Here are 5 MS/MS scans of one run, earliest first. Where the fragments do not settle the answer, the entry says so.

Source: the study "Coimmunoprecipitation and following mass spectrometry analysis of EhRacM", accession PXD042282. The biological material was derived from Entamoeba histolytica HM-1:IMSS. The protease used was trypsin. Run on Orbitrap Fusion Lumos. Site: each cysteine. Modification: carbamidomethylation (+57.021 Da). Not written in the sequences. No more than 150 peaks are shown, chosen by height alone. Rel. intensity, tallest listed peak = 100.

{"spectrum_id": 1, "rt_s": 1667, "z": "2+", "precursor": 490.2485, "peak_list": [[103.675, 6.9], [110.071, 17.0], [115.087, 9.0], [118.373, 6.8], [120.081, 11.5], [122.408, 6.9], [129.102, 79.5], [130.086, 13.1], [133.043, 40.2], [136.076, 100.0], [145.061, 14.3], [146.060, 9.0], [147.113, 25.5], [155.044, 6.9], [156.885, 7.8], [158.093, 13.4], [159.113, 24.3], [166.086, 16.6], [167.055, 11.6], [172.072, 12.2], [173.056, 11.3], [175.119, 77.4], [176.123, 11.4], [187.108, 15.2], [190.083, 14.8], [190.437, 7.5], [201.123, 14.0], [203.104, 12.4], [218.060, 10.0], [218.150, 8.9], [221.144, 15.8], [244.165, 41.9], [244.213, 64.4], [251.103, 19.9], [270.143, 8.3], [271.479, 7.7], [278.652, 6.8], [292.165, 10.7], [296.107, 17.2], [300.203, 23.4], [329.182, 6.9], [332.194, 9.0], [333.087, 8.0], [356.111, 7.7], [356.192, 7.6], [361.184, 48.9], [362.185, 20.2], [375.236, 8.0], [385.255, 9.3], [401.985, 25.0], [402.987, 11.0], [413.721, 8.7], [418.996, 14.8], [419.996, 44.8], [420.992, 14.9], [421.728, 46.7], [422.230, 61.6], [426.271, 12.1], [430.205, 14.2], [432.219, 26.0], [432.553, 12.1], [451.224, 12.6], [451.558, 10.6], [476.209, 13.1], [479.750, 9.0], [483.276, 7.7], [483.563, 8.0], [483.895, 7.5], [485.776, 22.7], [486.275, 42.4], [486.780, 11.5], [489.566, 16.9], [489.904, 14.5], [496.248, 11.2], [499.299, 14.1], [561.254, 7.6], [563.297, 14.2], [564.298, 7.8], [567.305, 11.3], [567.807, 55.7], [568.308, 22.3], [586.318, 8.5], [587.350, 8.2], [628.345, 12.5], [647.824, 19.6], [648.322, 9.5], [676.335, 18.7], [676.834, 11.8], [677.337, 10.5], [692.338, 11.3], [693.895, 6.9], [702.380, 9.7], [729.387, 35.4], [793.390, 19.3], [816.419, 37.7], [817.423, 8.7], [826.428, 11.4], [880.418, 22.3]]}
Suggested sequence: VSTEM[+15.9949]LQR
Reliability: 0.90
Alternatives: none close
Precursor error: +2.1 ppm; Intensity explained: 18%; Measured neutral mass: 978.482 Da
Assigned peaks:
y1 175.12
y4 563.30
y5 692.34
y6 793.39
y7 880.42
b2 187.11
y1-NH3 158.09
y4-CH4SO 499.30
y5-CH4SO 628.35
y6-CH4SO 729.39
y7-CH4SO 816.42
b3-H2O 270.14
a2 159.11
y1 isotope 176.12
y4 isotope 564.30
y7-CH4SO isotope 817.42

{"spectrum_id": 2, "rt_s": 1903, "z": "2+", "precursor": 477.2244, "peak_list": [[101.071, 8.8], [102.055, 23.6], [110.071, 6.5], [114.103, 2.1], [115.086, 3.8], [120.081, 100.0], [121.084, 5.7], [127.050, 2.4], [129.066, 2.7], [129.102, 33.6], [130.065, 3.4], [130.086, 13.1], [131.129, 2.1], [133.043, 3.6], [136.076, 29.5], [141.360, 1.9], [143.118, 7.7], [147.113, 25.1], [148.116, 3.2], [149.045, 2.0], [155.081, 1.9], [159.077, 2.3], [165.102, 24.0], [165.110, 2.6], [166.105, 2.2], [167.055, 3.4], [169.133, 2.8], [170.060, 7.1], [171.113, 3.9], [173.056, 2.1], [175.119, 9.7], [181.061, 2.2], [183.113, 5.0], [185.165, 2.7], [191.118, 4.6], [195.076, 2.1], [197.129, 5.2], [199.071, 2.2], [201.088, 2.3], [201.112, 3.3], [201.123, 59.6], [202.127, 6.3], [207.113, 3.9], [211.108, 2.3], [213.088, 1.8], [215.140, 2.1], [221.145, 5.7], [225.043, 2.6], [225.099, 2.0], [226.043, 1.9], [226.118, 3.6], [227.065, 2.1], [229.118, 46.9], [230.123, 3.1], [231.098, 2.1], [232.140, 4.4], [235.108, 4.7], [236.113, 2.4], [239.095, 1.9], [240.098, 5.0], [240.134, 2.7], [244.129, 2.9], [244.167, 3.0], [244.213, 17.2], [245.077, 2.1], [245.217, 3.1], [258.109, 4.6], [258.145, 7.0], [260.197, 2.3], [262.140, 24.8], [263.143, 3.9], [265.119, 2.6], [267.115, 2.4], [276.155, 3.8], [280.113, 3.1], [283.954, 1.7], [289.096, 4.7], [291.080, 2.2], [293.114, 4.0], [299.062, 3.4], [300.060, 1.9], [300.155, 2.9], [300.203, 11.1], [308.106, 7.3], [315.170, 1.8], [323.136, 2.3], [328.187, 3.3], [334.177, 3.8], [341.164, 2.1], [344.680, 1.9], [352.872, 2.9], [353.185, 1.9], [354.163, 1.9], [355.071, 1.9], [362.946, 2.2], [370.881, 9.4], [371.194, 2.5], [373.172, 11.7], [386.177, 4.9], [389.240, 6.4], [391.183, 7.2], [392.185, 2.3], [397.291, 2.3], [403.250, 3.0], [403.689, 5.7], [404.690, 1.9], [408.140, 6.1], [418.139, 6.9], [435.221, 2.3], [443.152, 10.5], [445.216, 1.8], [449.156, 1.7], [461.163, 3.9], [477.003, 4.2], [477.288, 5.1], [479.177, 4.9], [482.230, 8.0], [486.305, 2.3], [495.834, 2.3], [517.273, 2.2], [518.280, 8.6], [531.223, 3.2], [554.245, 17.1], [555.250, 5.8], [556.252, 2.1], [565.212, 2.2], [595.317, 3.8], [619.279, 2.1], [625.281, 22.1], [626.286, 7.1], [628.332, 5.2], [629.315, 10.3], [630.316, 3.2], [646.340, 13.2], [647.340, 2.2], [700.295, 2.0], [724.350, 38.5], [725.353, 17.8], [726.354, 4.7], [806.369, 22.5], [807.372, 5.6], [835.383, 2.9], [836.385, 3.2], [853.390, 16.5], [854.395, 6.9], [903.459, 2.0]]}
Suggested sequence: FCQEIEK
Reliability: 0.95
Alternatives: none close
Precursor error: +1.9 ppm; Intensity explained: 32%; Measured neutral mass: 952.434 Da
Assigned peaks:
y1 147.11
y2 276.16
y3 389.24
y4 518.28
y5 646.34
y6 806.37
y6 2+ 403.69
b2 308.11
b4 565.21
y1-H2O 129.10
y1-NH3 130.09
y2-H2O 258.15
y5-H2O 628.33
y5-NH3 629.32
a2 280.11
internal QEI 371.19
internal CQE 418.14
internal CQEI 531.22
immonium Q 101.07
immonium E 102.06
immonium F 120.08
immonium C(cam) 133.04
immonium F isotope 121.08
y1 isotope 148.12
y5-NH3 isotope 630.32
y5 isotope 647.34
y6 isotope 807.37
Likely co-fragmented peptide: VEVAYEDK/2 at m/z 476.74, with b2 229.12, y2 262.14, b3 328.19, y3 391.18, y4 554.25, y5 625.28, y6 724.35, y7 853.39

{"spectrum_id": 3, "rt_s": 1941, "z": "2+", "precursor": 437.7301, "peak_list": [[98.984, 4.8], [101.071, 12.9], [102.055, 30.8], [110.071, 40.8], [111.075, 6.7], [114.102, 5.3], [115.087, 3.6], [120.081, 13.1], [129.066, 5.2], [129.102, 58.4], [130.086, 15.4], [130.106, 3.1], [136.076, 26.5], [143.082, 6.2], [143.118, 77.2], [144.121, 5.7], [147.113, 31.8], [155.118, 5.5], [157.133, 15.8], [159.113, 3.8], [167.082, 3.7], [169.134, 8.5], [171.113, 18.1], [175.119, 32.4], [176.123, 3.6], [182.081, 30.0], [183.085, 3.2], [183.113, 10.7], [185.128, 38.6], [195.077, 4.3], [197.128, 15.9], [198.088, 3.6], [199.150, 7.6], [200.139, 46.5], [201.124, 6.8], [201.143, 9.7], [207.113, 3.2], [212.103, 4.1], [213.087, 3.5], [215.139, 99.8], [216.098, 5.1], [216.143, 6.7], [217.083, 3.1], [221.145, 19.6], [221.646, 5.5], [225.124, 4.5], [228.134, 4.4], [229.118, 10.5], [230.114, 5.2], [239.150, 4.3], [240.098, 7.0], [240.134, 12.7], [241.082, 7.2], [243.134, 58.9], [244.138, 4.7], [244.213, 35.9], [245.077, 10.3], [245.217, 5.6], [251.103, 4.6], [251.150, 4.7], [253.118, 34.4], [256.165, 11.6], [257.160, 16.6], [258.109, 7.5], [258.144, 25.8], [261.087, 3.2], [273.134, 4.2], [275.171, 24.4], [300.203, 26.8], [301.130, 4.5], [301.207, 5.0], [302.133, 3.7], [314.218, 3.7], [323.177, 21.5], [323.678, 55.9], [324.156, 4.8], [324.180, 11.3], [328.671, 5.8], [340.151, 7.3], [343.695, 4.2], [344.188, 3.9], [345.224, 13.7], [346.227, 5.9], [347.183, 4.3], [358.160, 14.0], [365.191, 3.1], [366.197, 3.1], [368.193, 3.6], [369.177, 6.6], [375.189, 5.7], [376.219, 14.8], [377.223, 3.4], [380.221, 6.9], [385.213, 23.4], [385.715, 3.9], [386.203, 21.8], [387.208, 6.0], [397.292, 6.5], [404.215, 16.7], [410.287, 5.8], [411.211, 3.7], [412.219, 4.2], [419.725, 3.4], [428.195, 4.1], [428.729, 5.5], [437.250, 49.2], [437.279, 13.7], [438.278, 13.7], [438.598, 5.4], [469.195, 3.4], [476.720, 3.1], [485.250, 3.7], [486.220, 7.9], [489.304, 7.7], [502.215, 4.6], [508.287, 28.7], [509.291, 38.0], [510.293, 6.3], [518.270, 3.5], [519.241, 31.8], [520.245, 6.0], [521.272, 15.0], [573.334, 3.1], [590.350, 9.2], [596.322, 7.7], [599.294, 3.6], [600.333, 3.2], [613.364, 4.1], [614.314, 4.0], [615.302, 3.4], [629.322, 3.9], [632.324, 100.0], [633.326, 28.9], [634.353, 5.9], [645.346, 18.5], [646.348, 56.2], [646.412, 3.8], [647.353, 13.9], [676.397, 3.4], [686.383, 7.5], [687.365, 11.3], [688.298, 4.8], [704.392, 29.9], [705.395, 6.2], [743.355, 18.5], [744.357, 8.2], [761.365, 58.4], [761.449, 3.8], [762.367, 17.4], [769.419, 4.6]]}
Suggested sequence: LELDEQK
Reliability: 0.98
Alternatives: none close
Precursor error: +1.5 ppm; Intensity explained: 36%; Measured neutral mass: 873.446 Da
Assigned peaks:
y1 147.11
y2 275.17
y3 404.22
y4 519.24
y5 632.32
y6 761.37
b2 243.13
y1-H2O 129.10
y1-NH3 130.09
y2-H2O 257.16
y2-NH3 258.14
y3-H2O 386.20
y4-NH3 502.22
y5-H2O 614.31
y5-NH3 615.30
y6-H2O 743.36
b2-H2O 225.12
a2 215.14
internal ELD-H2O 340.15
internal ELD 358.16
internal LDEQ 486.22
immonium Q 101.07
immonium E 102.06
y1-H2O isotope 130.11
a2 isotope 216.14
b2 isotope 244.14
y3-H2O isotope 387.21
y4 isotope 520.25
y5 isotope 633.33
y6-H2O isotope 744.36
y6 isotope 762.37
Likely co-fragmented peptide: NIHYGIR/2 at m/z 436.74, with y1 175.12, b2 228.13, y3 345.22, b3 365.19, y4 508.29, y5 645.35

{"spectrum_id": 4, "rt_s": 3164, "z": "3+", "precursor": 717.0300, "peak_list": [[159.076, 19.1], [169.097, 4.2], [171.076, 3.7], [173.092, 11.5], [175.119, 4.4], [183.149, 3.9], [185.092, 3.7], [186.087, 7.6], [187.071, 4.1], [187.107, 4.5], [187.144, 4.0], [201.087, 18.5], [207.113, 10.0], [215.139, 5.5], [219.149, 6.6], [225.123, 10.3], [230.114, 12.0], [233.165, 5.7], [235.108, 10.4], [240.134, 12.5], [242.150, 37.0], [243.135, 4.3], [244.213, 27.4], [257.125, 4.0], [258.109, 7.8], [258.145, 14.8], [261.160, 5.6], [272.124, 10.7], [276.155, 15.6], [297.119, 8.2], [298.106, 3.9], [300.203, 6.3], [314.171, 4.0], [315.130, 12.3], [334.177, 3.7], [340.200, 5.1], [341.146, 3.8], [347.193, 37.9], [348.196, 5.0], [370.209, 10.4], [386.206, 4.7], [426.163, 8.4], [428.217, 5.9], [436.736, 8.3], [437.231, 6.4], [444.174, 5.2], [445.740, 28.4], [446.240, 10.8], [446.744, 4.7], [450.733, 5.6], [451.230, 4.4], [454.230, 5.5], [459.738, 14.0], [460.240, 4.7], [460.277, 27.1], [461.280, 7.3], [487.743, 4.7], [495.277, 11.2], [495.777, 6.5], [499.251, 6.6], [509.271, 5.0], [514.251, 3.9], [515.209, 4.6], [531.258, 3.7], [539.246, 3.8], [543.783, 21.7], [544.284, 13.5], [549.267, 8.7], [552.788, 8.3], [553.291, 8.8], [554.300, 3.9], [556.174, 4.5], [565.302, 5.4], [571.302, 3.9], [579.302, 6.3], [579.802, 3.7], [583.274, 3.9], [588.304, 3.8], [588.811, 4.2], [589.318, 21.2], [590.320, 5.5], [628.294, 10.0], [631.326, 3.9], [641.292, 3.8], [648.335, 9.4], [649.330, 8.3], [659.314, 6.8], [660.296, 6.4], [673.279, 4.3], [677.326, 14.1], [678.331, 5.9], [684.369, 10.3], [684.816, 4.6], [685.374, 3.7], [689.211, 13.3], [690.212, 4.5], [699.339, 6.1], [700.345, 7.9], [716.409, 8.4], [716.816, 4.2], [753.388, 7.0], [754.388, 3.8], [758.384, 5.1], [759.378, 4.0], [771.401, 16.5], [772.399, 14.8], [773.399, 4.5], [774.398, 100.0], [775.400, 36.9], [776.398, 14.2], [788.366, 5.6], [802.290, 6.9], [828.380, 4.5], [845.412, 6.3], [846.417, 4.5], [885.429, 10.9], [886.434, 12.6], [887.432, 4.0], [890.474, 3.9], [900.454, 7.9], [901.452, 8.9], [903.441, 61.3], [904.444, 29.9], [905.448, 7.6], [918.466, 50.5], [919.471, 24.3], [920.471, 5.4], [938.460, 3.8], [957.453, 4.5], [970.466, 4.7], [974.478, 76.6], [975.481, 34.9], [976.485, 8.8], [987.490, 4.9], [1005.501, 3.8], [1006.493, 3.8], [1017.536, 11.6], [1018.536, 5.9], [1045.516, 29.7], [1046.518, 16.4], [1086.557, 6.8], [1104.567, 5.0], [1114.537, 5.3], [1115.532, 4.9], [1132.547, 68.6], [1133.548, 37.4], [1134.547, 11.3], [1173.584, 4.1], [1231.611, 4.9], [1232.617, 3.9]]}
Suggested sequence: unassigned
Measured neutral mass: 2148.068 Da

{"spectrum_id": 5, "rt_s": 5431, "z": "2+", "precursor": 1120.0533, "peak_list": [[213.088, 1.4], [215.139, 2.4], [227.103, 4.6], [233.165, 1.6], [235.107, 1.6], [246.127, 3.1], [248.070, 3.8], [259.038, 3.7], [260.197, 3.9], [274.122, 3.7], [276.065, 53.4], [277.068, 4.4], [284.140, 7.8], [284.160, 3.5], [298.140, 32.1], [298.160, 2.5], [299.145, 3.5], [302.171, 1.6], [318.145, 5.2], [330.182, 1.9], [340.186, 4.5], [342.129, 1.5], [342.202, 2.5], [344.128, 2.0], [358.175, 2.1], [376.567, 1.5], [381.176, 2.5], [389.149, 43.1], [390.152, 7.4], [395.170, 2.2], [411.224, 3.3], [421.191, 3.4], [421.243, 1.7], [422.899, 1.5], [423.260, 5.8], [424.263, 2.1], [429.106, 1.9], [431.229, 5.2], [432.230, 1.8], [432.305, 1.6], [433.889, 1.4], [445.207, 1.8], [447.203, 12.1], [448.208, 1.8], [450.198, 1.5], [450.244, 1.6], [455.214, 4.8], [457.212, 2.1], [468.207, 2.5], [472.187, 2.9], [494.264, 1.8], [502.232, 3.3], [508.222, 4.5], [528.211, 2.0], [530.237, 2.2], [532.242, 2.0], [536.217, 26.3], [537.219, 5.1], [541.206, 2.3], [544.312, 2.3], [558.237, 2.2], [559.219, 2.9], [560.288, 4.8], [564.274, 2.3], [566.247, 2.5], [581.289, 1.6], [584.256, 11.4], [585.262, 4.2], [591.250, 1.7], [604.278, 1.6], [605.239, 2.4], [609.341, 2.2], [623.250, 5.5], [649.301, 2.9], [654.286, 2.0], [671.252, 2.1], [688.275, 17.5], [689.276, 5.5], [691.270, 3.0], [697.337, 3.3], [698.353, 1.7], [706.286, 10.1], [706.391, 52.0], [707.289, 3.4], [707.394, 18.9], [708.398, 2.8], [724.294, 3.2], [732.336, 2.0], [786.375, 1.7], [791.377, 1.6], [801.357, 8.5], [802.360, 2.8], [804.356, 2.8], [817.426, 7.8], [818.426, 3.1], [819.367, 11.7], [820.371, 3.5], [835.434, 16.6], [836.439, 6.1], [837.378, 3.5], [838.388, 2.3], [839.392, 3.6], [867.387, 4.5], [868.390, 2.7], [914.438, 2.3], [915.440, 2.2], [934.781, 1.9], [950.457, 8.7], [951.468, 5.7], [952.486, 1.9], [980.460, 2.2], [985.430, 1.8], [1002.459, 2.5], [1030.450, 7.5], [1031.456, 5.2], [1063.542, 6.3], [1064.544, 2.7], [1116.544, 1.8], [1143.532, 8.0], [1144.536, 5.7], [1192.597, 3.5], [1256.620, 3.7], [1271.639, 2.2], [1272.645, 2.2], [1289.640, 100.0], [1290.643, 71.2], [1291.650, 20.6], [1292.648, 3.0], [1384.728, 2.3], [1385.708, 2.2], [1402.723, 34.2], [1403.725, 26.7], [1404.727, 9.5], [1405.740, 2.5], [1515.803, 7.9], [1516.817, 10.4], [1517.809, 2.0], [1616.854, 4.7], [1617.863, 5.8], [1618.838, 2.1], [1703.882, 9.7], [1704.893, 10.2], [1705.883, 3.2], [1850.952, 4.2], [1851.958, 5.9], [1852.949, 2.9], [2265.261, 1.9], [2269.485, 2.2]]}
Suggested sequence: DCIFSTIIPEIDEPWYLK
Reliability: 0.99
Alternatives: none close
Precursor error: +0.1 ppm; Intensity explained: 76%; Measured neutral mass: 2238.092 Da
Assigned peaks:
y2 260.20
y3 423.26
y4 609.34
y5 706.39
y6 835.43
y8 1063.54
y9 1192.60
y11 1402.72
y12 1515.80
y13 1616.85
y14 1703.88
y15 1850.95
b2 276.07
b3 389.15
b4 536.22
b5 623.25
b6 724.29
b7 837.38
b8 950.46
b11 1289.64
y6-H2O 817.43
y11-H2O 1384.73
y11-NH3 1385.71
b5-H2O 605.24
b6-H2O 706.29
b7-H2O 819.37
b11-H2O 1271.64
a2 248.07
a4 508.22
internal TI 215.14
internal PE 227.10
internal FS 235.11
internal CI-CO 246.13
internal CI 274.12
internal PW 284.14
internal STI-H2O 284.16
internal STI 302.17
internal IPE 340.19
internal DEP 342.13
internal CIF 421.19
internal PWY 447.20
internal PEID 455.21
internal DEPW 528.21
internal PWYL 560.29
internal PEIDE 584.26
b2 isotope 277.07
b3 isotope 390.15
y3 isotope 424.26
internal PWY isotope 448.21
b4 isotope 537.22
internal PEIDE isotope 585.26
b6-H2O isotope 707.29
y5 isotope 707.39
y5 2nd isotope 708.40
y6-H2O isotope 818.43
b7-H2O isotope 820.37
y6 isotope 836.44
b7 isotope 838.39
b8 isotope 951.47
y8 isotope 1064.54
b11-H2O isotope 1272.65
b11 isotope 1290.64
b11 2nd isotope 1291.65
b11 3rd isotope 1292.65
y11 isotope 1403.73
y11 2nd isotope 1404.73
y11 3rd isotope 1405.74
y12 isotope 1516.82
y12 2nd isotope 1517.81
y13 isotope 1617.86
y14 isotope 1704.89
y14 2nd isotope 1705.88
y15 isotope 1851.96
y15 2nd isotope 1852.95